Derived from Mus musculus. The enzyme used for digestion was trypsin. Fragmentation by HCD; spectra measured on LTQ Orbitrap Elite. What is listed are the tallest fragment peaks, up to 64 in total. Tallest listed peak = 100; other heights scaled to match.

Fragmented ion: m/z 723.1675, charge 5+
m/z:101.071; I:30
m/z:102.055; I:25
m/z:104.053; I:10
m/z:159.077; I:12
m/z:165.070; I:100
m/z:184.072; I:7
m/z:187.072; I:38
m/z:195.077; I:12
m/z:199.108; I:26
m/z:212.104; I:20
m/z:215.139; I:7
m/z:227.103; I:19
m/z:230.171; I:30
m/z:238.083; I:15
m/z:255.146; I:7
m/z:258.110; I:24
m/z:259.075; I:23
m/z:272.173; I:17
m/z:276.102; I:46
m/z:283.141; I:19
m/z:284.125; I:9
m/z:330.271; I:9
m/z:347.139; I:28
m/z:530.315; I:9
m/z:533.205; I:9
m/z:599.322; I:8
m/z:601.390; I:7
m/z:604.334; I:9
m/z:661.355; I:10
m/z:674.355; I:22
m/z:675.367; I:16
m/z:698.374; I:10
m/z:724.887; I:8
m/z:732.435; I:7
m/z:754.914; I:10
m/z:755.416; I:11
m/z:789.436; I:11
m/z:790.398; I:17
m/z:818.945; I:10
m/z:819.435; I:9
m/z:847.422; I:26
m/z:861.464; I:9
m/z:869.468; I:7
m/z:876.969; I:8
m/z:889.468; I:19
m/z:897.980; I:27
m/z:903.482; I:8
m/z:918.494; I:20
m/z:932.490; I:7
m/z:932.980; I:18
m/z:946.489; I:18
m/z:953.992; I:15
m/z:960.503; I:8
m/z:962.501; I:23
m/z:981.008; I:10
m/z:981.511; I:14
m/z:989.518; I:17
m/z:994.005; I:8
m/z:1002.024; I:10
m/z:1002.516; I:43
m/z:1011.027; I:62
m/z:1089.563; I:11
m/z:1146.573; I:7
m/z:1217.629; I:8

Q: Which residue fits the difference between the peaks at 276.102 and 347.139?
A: The separation is 71.037, consistent with alanine (A) at residue mass 71.037.

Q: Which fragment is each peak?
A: 1011.027 y17^2 | 276.102 b2 | 1002.516 y17-17^2 | 187.072 int(GE) | 230.171 cleaved tag | 101.071 Q immonium | 347.139 b3 | 897.980 y15^2 | 199.108 int(PT) | 102.055 E immonium | 258.110 int(AGE) | 962.501 y16^2 | 259.075 b2-17 | 674.355 y17^3 | 212.104 b2-64 | 889.468 y15-17^2 | 227.103 int(PE) | 283.141 b3-64 | 272.173 y2 | 989.518 y24^3 | 675.367 int(GEMK[+229.1629]) | 953.992 y16-17^2 | 159.077 int(GT) | 755.416 y12^2 isotope | 789.436 y6 | 661.355 int(MK[+229.1629]DG) | 1002.024 y17-18^2 | 754.914 y12^2 | 818.945 y13^2 | 698.374 y11^2 | 104.053 M immonium | 604.334 int(MK[+229.1629]D) | 533.205 b5 | 284.125 int(PEG) | 530.315 int(K[+229.1629]DG) | 903.482 y7 | 255.146 y2-17 | 869.468 y14^2

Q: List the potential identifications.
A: M[+15.9949]QAGEIGEMK[+229.1629]DGVPEGTQLQAHRNPTYRPR (high)

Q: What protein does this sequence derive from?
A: Y-box-binding protein 3 (Ybx3, Q9JKB3), residues 251 to 280.

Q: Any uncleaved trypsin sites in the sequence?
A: 2 left uncut: after K10 and R23.